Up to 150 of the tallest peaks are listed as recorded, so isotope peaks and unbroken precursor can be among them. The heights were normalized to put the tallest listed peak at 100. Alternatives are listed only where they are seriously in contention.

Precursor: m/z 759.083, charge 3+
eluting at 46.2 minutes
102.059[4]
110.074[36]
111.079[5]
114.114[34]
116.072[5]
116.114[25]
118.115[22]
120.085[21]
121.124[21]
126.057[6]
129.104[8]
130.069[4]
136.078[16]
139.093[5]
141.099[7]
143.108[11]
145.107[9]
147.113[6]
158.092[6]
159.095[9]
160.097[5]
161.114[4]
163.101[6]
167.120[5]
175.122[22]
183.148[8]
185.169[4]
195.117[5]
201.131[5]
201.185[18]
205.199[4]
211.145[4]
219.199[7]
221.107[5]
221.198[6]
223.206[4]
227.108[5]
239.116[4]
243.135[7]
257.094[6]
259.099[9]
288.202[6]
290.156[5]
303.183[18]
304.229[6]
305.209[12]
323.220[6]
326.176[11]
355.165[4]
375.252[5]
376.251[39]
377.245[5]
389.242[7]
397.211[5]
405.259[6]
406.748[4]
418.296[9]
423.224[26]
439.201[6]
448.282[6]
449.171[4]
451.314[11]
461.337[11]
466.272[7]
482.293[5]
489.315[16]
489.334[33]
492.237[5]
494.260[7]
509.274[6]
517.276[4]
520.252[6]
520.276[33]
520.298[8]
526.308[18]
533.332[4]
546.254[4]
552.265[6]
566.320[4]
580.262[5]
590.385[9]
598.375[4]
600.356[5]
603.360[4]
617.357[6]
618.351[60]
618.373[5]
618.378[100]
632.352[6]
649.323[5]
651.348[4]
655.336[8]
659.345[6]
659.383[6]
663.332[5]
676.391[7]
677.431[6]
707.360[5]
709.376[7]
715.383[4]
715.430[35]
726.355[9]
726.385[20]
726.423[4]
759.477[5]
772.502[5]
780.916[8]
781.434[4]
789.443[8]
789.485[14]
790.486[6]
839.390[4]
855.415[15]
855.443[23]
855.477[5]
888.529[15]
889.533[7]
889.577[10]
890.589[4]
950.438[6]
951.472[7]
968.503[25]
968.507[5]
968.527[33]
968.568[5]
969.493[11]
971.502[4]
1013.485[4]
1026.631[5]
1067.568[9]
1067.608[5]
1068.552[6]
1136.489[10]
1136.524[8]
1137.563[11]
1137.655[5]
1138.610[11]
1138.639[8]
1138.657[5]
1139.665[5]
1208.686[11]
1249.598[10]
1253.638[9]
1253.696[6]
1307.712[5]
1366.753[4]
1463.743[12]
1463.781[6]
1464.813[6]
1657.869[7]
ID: [iTRAQ8plex]-AIEPPPLDAVIEAEHTLR
Reliability: firm, 99%
Modified residues: an iTRAQ 8-plex tag on the N-terminus
Explained intensity: 44%
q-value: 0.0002
Species: Felis catus
Ions assigned: 618.378 = b3 | 376.251 = b1 | 110.074 = Imm-H | 715.430 = b4 | 114.114 = reporter ion | 520.276 = internal PPPLD | 489.334 = b2 | 968.527 = y8 | 423.224 = internal PPLD | 116.114 = reporter ion | 855.443 = y7 | 118.115 = reporter ion | 175.122 = y1 | 726.385 = y6 | 526.308 = y4 | 305.209 = cleaved tag | 1138.610 = y10 | 461.337 = a2 | 1208.686 = b9 | 590.385 = a3 | 1253.638 = y11 | 1067.568 = y9 | 780.916 = y14^2+ | 709.376 = y6-NH3 | 494.260 = internal PPLDA | 951.472 = y8-NH3 | 1657.869 = y15 | 389.242 = y3 | 158.092 = y1-NH3 | 509.274 = y4-NH3 | 288.202 = y2 | 1463.781 = y13 | 1138.657 = b8 isotope | 111.079 = Imm-H isotope | 1139.665 = b8 2nd isotope | 600.356 = b3-H2O | 1137.655 = b8 | 1366.753 = y12

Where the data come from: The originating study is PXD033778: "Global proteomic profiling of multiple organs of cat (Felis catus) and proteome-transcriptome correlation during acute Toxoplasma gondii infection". Origin (species): Felis catus. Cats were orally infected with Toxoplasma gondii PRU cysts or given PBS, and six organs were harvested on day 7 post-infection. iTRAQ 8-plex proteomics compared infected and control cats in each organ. The sample: time: 7 days post-infection. Digestion enzyme: trypsin. What were the spectra measured on? TripleTOF 5600.